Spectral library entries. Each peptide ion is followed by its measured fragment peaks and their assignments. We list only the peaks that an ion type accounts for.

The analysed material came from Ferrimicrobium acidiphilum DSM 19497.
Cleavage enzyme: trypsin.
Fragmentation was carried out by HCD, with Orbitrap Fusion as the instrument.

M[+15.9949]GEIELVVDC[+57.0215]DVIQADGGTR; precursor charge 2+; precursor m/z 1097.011
334.107   29 <b3>
390.210   18 <y4>
689.319   17 <b6>
704.337   30 <y7>
788.387   46 <b7>
817.423   20 <y8>
887.462   23 <b8>
1191.557   18 <y11>
1306.572   68 <y12>
1405.639   100 <y13>
1504.719   42 <y14>
1617.792   30 <y15>
1746.853   30 <y16>
Probability correct: 0.99